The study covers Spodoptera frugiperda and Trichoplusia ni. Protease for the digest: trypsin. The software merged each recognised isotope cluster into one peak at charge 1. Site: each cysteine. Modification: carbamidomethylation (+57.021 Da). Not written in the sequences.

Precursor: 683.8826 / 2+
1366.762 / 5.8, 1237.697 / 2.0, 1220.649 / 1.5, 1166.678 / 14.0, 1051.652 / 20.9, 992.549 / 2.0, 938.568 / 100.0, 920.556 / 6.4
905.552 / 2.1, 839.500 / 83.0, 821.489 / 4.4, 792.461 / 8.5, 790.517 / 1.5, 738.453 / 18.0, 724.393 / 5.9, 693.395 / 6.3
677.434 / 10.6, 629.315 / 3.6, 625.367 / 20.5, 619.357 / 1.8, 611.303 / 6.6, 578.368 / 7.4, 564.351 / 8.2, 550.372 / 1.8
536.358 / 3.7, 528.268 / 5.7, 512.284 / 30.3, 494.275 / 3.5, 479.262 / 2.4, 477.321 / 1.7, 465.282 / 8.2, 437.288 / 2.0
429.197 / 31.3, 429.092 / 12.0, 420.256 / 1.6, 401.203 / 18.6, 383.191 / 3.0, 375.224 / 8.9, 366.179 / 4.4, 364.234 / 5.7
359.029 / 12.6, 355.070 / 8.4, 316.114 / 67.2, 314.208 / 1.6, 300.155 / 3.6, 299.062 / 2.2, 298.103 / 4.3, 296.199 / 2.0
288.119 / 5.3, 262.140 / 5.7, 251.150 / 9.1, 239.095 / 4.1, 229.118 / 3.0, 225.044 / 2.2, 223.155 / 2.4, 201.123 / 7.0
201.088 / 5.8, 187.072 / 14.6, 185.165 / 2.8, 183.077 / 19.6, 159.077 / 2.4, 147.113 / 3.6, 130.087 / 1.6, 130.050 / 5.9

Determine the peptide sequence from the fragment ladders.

A neutral mass of 1365.751 Da follows from the precursor at m/z 683.8826 with charge 2+.

Reading the y ions from the C-terminus, with water plus a proton (19.018) as the start:
y1 147.113: +128.095 = K
y2 262.140: +115.027 = D
y3 375.224: +113.084 = L/I
y4 512.284: +137.060 = H
y5 625.367: +113.083 = L/I
y6 738.453: +113.086 = L/I
y7 839.500: +101.047 = T
y8 938.568: +99.068 = V
y9 1051.652: +113.084 = L/I
y10 1166.678: +115.026 = D
From the last y ion up to MH+: 200.08 = possibly A + E

b ions in order from the N-terminus, measured from a proton (1.007):
b1 130.050: +129.043 = a mass that would fit E
b2 201.088: +71.038 = A
b3 316.114: +115.026 = D
b4 429.197: +113.083 = L/I
b5 528.268: +99.071 = V
b6 629.315: +101.047 = T
b? 992.549: +363.234 = a stretch that the mass alone does not identify
b? 1220.649: +228.100 = possibly D + L/I, or E + V, or M + P, or N + N
From: last b ion; to: whole peptide (MH+ - H2O); difference: 128.10 = K

Partial sequence: [129.043 Da]ADLVTLLHLDK. Read L as L or I.

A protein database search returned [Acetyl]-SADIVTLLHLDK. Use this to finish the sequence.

[Acetyl]-S accounts for the 129.043 gap (calc. 129.043).
Total: 1365.750 Da calculated, 1365.751 Da from the precursor.

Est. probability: 99%
Matched peaks: b(1) (130.05); y(1)-NH3 (130.09); y(1) (147.11); int AD-CO (159.08); b(2)-H2O (183.08); int AD (187.07); b(2) (201.09); int VT (201.12); int LH-CO (223.16); int DI (229.12); int LH (251.15); y(2) (262.14); a(3) (288.12); int IVT-H2O (296.20); b(3)-H2O (298.10); int ADI (300.16); int IVT (314.21); b(3) (316.11); int LLH (364.23); int HLD (366.18); y(3) (375.22); a(4) (401.20); y(7)++ (420.26); b(4) (429.20); int TLLH (465.28); int LLHL (477.32); int LHLD (479.26); y(4)-H2O (494.28); y(4) (512.28); b(5) (528.27); b(6)-H2O (611.30); y(11)++ (619.36); y(5) (625.37); b(6) (629.32); b(7)-H2O (724.39); y(6) (738.45); y(7)-H2O (821.49); y(7) (839.50); y(8)-H2O (920.56); y(8) (938.57); b(9) (992.55); y(9) (1051.65); y(10) (1166.68); b(11) (1220.65); p (1366.76)